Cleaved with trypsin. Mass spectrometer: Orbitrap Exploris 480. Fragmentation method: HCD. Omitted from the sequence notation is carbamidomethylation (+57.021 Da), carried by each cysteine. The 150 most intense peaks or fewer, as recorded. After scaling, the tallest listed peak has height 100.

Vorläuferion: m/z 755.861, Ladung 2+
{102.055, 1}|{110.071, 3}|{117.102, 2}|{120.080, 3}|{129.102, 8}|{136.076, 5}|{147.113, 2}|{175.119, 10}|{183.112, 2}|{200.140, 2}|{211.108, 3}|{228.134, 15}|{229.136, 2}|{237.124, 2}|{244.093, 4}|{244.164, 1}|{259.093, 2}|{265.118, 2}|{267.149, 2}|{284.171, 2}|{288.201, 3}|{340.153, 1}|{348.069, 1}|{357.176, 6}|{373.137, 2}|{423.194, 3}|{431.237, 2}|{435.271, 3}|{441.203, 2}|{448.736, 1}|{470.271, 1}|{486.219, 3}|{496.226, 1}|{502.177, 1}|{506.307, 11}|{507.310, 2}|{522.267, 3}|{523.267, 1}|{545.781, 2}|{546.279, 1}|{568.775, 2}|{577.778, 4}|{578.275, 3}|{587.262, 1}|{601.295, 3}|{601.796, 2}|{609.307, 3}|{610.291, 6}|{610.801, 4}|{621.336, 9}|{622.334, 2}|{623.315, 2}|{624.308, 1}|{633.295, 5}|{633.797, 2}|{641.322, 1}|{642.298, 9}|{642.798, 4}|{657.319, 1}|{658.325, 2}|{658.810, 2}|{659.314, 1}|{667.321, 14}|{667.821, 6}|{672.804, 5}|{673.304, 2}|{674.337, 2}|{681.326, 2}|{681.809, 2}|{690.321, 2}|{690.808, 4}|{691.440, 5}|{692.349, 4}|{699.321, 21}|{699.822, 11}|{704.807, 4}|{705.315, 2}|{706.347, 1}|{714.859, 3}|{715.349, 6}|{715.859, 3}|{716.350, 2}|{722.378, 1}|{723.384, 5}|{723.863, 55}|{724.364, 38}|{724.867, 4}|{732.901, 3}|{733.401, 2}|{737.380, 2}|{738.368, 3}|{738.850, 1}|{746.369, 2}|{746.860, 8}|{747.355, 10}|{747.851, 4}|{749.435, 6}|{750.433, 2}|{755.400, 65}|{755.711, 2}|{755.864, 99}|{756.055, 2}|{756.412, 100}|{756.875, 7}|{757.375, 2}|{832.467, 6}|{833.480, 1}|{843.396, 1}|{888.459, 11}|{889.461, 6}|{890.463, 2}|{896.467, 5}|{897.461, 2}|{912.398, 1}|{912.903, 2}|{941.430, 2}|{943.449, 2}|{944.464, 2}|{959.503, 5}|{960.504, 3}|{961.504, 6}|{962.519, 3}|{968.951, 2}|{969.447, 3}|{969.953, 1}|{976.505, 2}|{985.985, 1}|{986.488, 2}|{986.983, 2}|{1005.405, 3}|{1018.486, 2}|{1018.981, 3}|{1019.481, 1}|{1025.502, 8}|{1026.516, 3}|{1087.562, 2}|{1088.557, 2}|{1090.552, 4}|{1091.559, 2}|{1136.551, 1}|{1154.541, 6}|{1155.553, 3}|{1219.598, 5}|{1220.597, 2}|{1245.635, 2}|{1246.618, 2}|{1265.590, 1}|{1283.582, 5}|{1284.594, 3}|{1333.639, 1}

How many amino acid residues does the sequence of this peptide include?
Length: 12 residues.

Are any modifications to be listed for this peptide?
Modified: yes (oxidation on M6).

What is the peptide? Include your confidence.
{"INEEEM(+15.99)KDAFLR": 0.99}

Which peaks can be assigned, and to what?
immonium E at 102.06, immonium F at 120.08, y1 at 175.12, a2 at 200.14, b2-NH3 at 211.11, b2 at 228.13, b2 isotope at 229.14, y2 at 288.20, b3-NH3 at 340.15, b3 at 357.18, internal NEE at 373.14, y3 at 435.27, y7^2+ at 448.74, b4 at 486.22, internal NEEE at 502.18, y4 at 506.31, y4 isotope at 507.31, y9-CH4SO^2+ at 545.78, y9-CH4SO^2+ isotope at 546.28, y9-H2O^2+ at 568.78, y9^2+ at 577.78, y9^2+ isotope at 578.28, y5 at 621.34, y5 isotope at 622.33, y10-H2O^2+ at 633.30, y10-H2O^2+ isotope at 633.80, y10^2+ at 642.30, y10^2+ isotope at 642.80, y11-CH4SO^2+ at 667.32, y11-CH4SO^2+ isotope at 667.82, y11-H2O^2+ at 690.32, y11-NH3^2+ at 690.81, y11^2+ at 699.32, y11^2+ isotope at 699.82, precursor-CH4SO^2+ at 723.86, precursor-CH4SO^2+ isotope at 724.36, precursor-CH4SO^2+ 2nd isotope at 724.87, precursor-H2O^2+ at 746.86, precursor-NH3^2+ at 747.36, precursor-NH3^2+ isotope at 747.85, y6 at 749.44, y6 isotope at 750.43, precursor^2+ at 755.86, y7-CH4SO at 832.47, y7 at 896.47, y8-CH4SO at 961.50, y8 at 1025.50, y9-CH4SO at 1090.55, y9-CH4SO isotope at 1091.56, y9 at 1154.54, y9 isotope at 1155.55, y10-CH4SO at 1219.60, y10-CH4SO isotope at 1220.60, y10-H2O at 1265.59, y10 at 1283.58, y10 isotope at 1284.59, y11-CH4SO at 1333.64

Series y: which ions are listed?
y1, y2, y3, y4, y5, y6, y7, y8, y9, y10 and y11.

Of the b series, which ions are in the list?
b2, b3 and b4.

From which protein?
Uncharacterized protein (DWW10_15405, A0A412Y3U2, Bacteroides intestinalis), residues 87 to 98 (shared; other genes: 3).

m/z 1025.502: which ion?
You are looking at y8 at m/z 1025.502, which corresponds to the last 8 residues (EMKDAFLR), charge 1+.